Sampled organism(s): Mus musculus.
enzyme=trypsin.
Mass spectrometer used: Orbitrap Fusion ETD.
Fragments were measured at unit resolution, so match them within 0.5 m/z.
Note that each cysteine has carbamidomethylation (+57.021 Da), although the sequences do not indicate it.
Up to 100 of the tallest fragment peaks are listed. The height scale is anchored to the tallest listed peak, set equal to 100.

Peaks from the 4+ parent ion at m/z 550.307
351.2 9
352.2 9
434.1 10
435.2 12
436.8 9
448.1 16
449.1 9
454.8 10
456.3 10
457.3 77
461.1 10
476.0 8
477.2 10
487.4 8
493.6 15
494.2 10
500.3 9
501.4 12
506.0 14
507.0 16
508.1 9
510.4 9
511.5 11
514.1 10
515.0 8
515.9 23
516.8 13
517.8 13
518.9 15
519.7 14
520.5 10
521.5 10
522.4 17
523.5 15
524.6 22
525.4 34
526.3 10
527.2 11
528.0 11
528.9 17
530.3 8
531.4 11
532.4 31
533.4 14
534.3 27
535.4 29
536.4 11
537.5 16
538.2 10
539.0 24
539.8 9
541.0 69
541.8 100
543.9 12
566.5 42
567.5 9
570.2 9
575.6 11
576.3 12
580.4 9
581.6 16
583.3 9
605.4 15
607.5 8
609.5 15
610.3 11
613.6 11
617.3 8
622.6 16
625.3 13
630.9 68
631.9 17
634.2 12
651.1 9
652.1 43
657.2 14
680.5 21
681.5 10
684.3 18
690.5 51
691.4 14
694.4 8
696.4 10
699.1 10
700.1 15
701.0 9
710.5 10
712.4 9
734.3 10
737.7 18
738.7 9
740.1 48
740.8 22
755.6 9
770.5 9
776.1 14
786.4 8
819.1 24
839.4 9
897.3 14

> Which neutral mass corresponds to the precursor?
A neutral mass of 2197.199 Da follows from (m/z − 1.00728) × 4.

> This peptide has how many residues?
Peptide length = 21 residues.

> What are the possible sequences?
TKLLNGPDVETGTSTAIPQKK, high

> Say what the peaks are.
y12++ = 630.9; y11++ = 566.5; y10++ = 515.9; y13++ = 680.5; y6 = 684.3; b4 = 456.3; y4 = 500.3; b8 = 839.4; y15++ = 786.4

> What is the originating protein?
Putative divalent cation/proton antiporter TMEM165 (Tmem165, P52875), residues 207 to 227.

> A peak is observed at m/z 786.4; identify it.
The ion y15++ gives the peak at m/z 786.4; it corresponds to the last 15 residues (PDVETGTSTAIPQKK), charge 2+.